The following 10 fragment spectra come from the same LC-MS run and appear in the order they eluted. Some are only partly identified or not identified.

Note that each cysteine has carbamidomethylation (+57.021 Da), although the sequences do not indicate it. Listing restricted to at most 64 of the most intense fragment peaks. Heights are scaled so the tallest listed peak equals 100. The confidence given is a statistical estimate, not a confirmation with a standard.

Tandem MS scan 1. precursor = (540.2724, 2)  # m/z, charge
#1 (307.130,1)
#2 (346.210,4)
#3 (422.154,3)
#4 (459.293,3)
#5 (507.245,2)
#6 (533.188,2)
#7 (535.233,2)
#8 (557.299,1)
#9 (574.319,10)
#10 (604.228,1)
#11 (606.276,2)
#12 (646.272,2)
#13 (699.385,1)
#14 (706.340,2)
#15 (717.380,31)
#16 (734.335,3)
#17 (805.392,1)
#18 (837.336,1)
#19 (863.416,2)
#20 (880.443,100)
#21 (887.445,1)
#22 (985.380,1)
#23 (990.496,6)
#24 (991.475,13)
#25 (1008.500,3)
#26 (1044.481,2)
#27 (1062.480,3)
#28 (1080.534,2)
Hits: {"AQYE[Methyl]DIAQK": 0.90}
Fragment annotation:
* 880.443 = y7
* 717.380 = y6
* 991.475 = y8-NH3
* 574.319 = y5
* 990.496 = y8-H2O
* 346.210 = y3
* 459.293 = y4
* 734.335 = b6
* 422.154 = int YE[Methyl]D
* 1008.500 = y8
* 863.416 = y7-NH3
* 706.340 = a6
* 604.228 = b5-NH3
* 557.299 = y5-NH3
* 307.130 = int YE[Methyl]

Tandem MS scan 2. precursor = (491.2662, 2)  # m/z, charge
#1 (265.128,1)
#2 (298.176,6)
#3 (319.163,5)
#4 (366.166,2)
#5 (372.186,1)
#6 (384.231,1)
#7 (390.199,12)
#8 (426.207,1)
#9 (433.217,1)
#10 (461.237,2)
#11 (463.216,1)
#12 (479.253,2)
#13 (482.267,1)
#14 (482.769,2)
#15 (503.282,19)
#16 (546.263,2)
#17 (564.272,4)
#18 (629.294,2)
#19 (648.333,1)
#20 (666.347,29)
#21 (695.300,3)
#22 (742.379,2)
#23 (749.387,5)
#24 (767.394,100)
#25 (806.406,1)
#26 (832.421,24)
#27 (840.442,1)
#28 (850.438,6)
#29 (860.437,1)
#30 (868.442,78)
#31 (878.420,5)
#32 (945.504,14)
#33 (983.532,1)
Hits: {"ITTYLADGK": 0.99}
Fragment annotation:
* 767.394 = y7
* 868.442 = y8
* 666.347 = y6
* 503.282 = y5
* 390.199 = y4
* 850.438 = y8-H2O
* 298.176 = b3-H2O
* 749.387 = y7-H2O
* 319.163 = y3
* 366.166 = int TTY
* 479.253 = b4
* 461.237 = b4-H2O
* 372.186 = y4-H2O
* 648.333 = y6-H2O
* 482.267 = precursor-H2O++
* 426.207 = y8-NH3++
* 463.216 = int YLAD

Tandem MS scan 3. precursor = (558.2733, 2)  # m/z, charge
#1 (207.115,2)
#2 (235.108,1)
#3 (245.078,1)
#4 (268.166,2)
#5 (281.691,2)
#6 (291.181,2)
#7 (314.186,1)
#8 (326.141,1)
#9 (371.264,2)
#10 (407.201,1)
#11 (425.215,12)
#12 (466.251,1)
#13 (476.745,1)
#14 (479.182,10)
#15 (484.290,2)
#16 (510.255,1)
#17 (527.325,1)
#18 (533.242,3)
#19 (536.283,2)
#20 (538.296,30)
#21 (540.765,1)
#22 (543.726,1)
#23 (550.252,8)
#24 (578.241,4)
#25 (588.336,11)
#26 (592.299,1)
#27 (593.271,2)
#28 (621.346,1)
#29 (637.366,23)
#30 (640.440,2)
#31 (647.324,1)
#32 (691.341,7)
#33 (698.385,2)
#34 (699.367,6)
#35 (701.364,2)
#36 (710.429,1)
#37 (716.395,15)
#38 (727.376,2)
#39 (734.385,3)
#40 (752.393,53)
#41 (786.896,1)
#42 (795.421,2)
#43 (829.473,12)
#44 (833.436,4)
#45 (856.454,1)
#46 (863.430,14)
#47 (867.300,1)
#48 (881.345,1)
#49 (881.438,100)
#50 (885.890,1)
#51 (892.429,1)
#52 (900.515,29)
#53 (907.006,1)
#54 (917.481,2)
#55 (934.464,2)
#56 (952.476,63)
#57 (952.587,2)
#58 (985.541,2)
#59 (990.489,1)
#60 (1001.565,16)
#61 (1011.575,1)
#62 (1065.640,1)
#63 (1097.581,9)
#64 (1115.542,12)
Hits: {"YAEDVLYSR": 0.99}
Fragment annotation:
* 881.438 = y7
* 952.476 = y8
* 752.393 = y6
* 538.296 = y4
* 637.366 = y5
* 863.430 = y7-H2O
* 1115.542 = precursor
* 425.215 = y3
* 479.182 = b4
* 550.252 = a5
* 691.341 = b6
* 578.241 = b5
* 734.385 = y6-H2O
* 207.115 = a2
* 934.464 = y8-H2O
* 407.201 = y3-H2O
* 235.108 = b2
* 476.745 = y8++
* 245.078 = int ED

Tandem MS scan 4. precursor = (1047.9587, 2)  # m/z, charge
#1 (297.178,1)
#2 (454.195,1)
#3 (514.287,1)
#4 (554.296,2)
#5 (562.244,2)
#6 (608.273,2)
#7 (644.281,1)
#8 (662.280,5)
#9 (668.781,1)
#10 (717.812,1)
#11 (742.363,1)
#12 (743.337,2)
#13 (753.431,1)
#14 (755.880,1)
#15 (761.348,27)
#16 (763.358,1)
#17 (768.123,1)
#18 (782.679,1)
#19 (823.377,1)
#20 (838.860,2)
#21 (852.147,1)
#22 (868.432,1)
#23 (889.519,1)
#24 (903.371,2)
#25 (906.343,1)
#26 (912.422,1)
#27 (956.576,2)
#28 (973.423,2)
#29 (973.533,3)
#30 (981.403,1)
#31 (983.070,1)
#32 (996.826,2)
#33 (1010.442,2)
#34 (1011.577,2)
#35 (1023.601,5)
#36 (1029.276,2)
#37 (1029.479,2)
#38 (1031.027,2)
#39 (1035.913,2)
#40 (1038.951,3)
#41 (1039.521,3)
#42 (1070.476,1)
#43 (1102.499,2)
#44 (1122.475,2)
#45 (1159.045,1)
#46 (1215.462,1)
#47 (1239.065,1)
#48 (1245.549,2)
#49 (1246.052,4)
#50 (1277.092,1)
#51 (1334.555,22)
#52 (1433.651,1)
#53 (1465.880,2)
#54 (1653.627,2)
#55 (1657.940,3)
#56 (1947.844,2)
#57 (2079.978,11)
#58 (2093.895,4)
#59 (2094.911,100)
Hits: {"AFAEN[Deamidated]GAVPDPNSTDNAEM[Oxidation]K": 0.85}
Fragment annotation:
* 761.348 = b8
* 1334.555 = y12
* 662.280 = b7
* 1038.951 = precursor-H2O++
* 608.273 = y5
* 903.371 = y17++
* 743.337 = b8-H2O
* 838.860 = y16++
* 1122.475 = y10
* 973.423 = b10
* 1070.476 = b11

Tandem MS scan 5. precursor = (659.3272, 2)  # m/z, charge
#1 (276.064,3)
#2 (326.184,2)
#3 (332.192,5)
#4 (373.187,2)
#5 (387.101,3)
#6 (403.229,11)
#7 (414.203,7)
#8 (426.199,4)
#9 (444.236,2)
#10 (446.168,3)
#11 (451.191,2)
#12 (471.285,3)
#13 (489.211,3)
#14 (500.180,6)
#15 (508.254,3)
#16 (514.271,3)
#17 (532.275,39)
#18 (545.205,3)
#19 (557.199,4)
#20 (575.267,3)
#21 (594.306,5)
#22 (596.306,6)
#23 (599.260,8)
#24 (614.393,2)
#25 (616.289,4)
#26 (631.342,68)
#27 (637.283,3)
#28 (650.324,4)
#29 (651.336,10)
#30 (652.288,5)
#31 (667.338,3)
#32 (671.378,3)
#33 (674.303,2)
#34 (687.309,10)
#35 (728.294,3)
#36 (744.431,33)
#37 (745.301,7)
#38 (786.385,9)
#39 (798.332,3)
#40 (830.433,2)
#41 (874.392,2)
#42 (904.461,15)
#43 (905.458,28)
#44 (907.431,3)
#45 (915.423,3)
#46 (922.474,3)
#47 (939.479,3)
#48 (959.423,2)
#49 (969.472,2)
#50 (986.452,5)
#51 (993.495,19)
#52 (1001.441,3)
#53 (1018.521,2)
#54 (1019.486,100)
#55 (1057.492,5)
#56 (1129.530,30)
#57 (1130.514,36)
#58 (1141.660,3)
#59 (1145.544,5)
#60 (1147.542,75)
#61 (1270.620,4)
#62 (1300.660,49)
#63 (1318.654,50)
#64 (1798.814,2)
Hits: {"GLQDCIVQ[Deamidated]AANK": 0.99}
Fragment annotation:
* 1019.486 = y9
* 1147.542 = y10
* 631.342 = y6
* 532.275 = y5
* 1130.514 = y10-NH3
* 744.431 = y7
* 1129.530 = y10-H2O
* 904.461 = y8
* 403.229 = y4
* 687.309 = b6
* 786.385 = b7
* 414.203 = b4
* 332.192 = y3
* 986.452 = b9
* 1057.492 = b10
* 557.199 = b5-NH3
* 650.324 = precursor-H2O++
* 915.423 = b8
* 276.064 = int DC

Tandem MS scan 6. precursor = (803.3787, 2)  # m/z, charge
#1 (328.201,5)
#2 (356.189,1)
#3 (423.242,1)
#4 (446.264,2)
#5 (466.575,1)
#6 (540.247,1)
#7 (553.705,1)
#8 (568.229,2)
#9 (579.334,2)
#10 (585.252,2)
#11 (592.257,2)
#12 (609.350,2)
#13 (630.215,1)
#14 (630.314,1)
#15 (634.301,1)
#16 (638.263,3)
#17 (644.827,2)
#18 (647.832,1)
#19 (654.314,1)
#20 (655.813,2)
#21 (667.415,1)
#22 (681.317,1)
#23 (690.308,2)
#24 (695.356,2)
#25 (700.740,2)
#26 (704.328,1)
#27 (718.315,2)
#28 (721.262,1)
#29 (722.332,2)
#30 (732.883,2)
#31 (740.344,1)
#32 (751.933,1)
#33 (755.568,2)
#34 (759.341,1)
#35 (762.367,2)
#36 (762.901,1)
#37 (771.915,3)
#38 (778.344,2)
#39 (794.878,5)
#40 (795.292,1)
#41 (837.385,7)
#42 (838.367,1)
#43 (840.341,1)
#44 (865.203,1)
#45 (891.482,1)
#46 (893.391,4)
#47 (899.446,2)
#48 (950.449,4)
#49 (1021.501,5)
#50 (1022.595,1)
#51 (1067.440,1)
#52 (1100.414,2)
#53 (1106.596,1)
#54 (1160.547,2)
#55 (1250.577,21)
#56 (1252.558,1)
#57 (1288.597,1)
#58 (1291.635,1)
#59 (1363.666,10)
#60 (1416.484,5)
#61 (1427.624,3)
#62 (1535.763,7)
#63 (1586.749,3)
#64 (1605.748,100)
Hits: {"AGNINN[Deamidated]ALFNEGADGK": 0.50, "AGNIN[Deamidated]NALFNEGADGK": 0.30}
The site of the modification is ambiguous.
Fragment annotation under the best match:
* 1605.748 = precursor
* 1250.577 = y12
* 1363.666 = y13
* 837.385 = y8
* 794.878 = precursor-NH3++
* 328.201 = a4
* 1021.501 = y10
* 950.449 = y9
* 585.252 = b6
* 568.229 = b6-NH3
* 690.308 = y7
* 759.341 = y15-NH3++
* 356.189 = b4

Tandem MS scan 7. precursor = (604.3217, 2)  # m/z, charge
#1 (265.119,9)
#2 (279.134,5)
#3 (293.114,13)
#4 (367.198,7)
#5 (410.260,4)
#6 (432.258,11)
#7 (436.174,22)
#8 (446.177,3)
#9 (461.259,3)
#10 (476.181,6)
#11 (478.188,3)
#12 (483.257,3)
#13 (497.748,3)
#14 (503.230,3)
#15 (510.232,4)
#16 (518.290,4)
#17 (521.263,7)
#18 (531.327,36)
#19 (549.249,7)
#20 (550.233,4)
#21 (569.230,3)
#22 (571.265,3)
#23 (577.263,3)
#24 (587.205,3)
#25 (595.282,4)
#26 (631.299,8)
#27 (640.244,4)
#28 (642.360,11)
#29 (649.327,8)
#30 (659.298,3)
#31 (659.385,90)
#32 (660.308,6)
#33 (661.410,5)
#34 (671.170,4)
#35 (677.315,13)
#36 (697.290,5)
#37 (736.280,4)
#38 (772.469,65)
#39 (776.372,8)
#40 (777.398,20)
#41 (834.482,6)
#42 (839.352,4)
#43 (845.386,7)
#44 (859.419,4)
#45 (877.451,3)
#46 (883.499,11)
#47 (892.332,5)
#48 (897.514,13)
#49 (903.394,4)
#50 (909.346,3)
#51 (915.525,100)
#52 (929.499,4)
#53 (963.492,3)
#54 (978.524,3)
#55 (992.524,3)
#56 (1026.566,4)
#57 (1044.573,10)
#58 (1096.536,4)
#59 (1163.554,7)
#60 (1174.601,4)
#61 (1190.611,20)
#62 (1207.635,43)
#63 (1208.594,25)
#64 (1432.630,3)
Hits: {"YEE[Methyl]LQVTVGR": 0.90}
Fragment annotation:
* 915.525 = y8
* 659.385 = y6
* 772.469 = y7
* 1207.635 = precursor
* 531.327 = y5
* 436.174 = b3
* 897.514 = y8-H2O
* 293.114 = b2
* 677.315 = b5
* 642.360 = y6-NH3
* 432.258 = y4
* 1044.573 = y9
* 265.119 = a2
* 859.419 = b7-H2O
* 1026.566 = y9-H2O
* 659.298 = b5-H2O

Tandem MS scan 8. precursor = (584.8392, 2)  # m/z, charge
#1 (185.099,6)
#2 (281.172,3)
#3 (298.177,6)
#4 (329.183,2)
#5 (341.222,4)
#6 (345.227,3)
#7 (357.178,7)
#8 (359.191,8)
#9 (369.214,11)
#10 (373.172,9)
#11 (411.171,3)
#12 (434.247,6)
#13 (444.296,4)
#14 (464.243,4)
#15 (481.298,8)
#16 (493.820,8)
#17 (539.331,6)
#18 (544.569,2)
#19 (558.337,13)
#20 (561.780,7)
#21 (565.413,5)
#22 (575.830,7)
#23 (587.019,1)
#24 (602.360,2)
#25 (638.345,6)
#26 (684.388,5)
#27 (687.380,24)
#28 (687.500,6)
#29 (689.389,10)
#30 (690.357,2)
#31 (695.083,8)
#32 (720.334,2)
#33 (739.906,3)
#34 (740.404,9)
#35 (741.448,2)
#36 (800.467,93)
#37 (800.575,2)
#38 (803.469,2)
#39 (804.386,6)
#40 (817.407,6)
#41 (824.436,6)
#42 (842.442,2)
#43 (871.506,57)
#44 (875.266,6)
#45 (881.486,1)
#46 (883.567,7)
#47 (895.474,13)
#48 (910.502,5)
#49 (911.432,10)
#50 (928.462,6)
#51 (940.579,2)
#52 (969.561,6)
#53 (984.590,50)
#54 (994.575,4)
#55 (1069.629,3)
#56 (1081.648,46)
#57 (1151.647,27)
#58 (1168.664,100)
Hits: {"SPLALENVAVR": 0.99}
Fragment annotation:
* 800.467 = y7
* 871.506 = y8
* 984.590 = y9
* 1081.648 = y10
* 687.380 = y6
* 558.337 = y5
* 369.214 = b4
* 357.178 = int LEN
* 575.830 = precursor-H2O++
* 298.177 = b3
* 444.296 = y4
* 341.222 = a4
* 994.575 = b10
* 345.227 = y3

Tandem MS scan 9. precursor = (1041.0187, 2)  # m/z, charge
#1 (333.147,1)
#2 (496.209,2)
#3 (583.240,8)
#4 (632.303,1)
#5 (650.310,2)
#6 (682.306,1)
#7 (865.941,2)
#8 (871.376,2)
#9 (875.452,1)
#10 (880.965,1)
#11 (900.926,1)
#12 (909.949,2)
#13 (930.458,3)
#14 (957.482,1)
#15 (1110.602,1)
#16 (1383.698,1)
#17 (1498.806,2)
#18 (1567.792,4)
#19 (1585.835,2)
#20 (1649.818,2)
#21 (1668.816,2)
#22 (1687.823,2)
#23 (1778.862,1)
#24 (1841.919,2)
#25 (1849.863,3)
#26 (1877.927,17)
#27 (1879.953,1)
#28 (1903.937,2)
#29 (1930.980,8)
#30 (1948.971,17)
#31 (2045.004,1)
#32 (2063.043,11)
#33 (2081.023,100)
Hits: {"VYGAGTTPLHLTSTVSYEAN": 0.90}
Fragment annotation:
* 2081.023 = precursor
* 1877.927 = b18
* 1948.971 = b19
* 583.240 = y5
* 1930.980 = b19-H2O
* 1567.792 = b16-H2O
* 930.458 = b18-H2O++
* 496.209 = y4
* 650.310 = b7
* 1585.835 = b16
* 1498.806 = b15
* 865.941 = b17-H2O++
* 909.949 = y18++
* 1110.602 = b11
* 333.147 = y3
* 682.306 = y6
* 900.926 = y18-H2O++
* 632.303 = b7-H2O

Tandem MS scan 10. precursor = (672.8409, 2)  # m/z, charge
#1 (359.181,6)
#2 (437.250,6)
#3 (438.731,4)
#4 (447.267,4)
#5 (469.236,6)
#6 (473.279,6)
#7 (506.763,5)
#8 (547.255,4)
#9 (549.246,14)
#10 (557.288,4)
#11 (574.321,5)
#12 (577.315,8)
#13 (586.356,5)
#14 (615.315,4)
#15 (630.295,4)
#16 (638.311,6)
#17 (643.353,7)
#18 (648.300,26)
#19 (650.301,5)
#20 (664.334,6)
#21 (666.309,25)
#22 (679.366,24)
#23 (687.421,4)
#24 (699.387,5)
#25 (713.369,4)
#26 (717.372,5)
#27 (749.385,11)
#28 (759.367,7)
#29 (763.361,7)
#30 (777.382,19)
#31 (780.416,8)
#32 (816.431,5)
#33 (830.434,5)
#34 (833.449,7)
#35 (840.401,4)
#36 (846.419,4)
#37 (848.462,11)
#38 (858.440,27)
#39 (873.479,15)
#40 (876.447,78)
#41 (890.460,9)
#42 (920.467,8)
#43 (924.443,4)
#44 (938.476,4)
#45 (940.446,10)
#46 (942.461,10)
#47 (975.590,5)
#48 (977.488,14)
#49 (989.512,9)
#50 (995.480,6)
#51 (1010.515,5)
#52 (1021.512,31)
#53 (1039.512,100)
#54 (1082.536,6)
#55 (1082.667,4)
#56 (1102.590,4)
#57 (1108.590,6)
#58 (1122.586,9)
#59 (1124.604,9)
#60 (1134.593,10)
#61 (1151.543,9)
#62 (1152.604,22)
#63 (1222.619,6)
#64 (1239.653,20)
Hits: {"VYGSGTTPLYLSS": 0.99}
Fragment annotation:
* 1039.512 = b10
* 876.447 = b9
* 1021.512 = b10-H2O
* 858.440 = b9-H2O
* 648.300 = b7-H2O
* 666.309 = b7
* 679.366 = y6
* 1152.604 = b11
* 1134.593 = b11-H2O
* 1124.604 = a11
* 780.416 = y7
* 920.467 = y9-H2O
* 763.361 = b8
* 469.236 = y4
* 638.311 = a7
* 1082.536 = y11
* 574.321 = int PLYLS
* 938.476 = y9
* 547.255 = b6-H2O

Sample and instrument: Sampled organism(s): Phytophthora nicotianae. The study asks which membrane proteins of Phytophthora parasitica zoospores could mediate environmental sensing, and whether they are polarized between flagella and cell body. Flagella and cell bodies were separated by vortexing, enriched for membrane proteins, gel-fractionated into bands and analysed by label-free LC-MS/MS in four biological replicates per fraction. Conditions of this sample: material: zoospore cell body membrane fraction; time: zoospore stage; medium: V8 liquid medium, then 2% water agar for 7 days, zoospores released in water; extract: membrane-enriched (Mem-PER), SDS-PAGE gel band in-gel tryptic digest. Proteins were cut into peptides with trypsin. Source instrument: timsTOF Pro.